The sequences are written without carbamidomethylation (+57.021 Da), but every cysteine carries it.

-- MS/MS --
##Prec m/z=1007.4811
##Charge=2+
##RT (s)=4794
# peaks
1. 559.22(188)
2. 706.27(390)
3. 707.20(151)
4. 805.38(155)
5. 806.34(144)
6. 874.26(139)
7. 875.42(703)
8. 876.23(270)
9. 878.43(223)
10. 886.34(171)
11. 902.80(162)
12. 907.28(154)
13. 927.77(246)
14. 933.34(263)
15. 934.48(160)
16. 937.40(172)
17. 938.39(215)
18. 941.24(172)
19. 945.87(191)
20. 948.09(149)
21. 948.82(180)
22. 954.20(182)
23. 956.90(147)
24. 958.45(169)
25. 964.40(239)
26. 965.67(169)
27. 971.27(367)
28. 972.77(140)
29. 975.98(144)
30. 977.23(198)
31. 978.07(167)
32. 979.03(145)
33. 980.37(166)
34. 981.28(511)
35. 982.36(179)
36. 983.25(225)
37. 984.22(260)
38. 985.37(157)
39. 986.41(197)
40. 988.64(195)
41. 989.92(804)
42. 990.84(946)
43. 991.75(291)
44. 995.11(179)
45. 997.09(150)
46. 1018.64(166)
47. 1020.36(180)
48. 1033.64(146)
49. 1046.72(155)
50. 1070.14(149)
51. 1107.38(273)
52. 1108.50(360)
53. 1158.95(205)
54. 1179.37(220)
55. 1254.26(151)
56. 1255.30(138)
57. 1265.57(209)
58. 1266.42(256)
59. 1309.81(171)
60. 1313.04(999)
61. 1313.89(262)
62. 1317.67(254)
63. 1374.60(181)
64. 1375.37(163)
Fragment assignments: y4 at 559.22 | y5 at 706.27 | y5 M+1 at 707.20 | y6 at 805.38 | b8 at 907.28 | y7 at 933.34 | y7 M+1 at 934.48 | b9-NH3 at 977.23 | y8 at 1020.36 | y9 at 1107.38 | y11 at 1265.57
Proposed peptides:
#1 DEFENNSASSQVFWLLK, 90%
Modified residues: none
Chemical formula: C91H132N22O30
Theoretical neutral mass: 2012.9480 Da
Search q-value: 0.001
Precursor neutral mass: 2012.948 Da
Stretches of unproven order: D1-N6, S7-A8, W14-K17

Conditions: Peptides were produced with trypsin as the protease. Fragmentation was carried out by CID. Expect fragment mass errors of up to 0.5 m/z.